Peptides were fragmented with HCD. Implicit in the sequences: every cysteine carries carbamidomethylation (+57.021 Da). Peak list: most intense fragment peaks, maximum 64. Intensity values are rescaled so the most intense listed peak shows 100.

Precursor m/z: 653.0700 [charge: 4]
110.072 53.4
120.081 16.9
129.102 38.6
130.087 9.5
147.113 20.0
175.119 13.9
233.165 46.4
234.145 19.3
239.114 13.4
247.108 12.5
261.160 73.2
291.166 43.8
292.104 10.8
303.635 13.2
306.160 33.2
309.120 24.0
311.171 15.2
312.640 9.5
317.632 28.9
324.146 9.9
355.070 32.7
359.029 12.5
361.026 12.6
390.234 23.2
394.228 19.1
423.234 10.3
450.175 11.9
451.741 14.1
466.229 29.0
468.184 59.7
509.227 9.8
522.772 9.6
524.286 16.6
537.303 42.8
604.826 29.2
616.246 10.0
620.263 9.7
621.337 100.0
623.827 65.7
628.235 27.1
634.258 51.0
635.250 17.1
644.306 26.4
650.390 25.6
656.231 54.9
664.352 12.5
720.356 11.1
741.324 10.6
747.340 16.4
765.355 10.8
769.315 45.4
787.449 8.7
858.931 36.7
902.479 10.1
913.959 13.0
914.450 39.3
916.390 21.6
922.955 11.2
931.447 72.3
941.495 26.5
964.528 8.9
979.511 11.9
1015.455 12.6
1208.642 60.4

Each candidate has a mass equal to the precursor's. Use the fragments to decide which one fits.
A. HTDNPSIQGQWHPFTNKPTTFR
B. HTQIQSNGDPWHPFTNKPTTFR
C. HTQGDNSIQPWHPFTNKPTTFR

A fits best. Match counts for b and y ions: 14 for A, 9 for B and 9 for C.

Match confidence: 99%
Ion assignments:
H immonium: 110.072
F immonium: 120.081
y1: 175.119
b2: 239.114
y5^2: 311.171
b6-18^2: 317.632
int. WH: 324.146
y3: 423.234
b4-18: 450.175
b4: 468.184
int. GQWH: 509.227
y4: 524.286
y10^2: 604.826
y5: 621.337
b6-18: 634.258
b6-17: 635.250
y11-18^2: 664.352
b13-17^2: 741.324
b7-18: 747.340
b7: 765.355
y14^2: 858.931
y15-18^2: 913.959
y15-17^2: 914.450
y15^2: 922.955
y8: 964.528
y16^2: 979.511
y10: 1208.642